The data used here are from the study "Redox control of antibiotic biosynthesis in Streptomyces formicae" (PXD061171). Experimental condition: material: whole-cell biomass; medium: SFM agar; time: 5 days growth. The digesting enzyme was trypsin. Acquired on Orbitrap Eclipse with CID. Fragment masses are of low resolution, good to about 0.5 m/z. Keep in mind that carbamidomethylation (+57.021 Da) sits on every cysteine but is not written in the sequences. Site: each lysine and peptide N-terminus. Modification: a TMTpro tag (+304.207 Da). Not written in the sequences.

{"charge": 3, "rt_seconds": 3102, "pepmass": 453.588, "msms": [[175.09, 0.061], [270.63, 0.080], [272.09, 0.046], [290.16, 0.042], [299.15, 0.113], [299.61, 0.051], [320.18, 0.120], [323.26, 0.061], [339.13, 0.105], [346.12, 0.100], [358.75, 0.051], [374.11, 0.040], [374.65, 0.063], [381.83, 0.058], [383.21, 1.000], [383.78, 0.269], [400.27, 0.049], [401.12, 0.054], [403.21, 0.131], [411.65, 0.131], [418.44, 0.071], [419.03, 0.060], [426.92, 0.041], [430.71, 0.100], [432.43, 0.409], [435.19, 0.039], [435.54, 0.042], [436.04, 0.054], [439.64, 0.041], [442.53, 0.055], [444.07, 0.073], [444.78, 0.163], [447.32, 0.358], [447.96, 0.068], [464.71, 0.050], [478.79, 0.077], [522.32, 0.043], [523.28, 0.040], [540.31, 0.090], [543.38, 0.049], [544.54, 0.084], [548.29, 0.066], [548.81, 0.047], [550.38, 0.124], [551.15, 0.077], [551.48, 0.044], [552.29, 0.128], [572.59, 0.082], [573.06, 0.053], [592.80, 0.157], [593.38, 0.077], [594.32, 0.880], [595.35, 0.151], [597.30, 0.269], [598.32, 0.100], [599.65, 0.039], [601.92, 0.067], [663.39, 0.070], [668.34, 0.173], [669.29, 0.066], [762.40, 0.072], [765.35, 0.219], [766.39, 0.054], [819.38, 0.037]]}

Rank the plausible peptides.
#1 AAFPAGHLDR, probability 0.99

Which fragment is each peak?
175.09 = y1; 290.16 = y2; 403.21 = y3; 540.31 = y4; 270.63 = y4++; 597.30 = y5; 299.15 = y5++; 668.34 = y6; 765.35 = y7; 383.21 = y7++; 447.32 = b2; 594.32 = b3; 762.40 = b5; 819.38 = b6; 478.79 = b7++; 592.80 = b9++; 272.09 = y2-H2O; 522.32 = y4-H2O; 595.35 = b3 13C; 598.32 = y5 13C; 669.29 = y6 13C; 766.39 = y7 13C

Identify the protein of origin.
Nickel import system ATP-binding protein NikD (KY5_0781c, A0A291Q249), residues 141 to 150.

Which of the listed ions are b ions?
b2, b3, b5, b6, b7 and b9.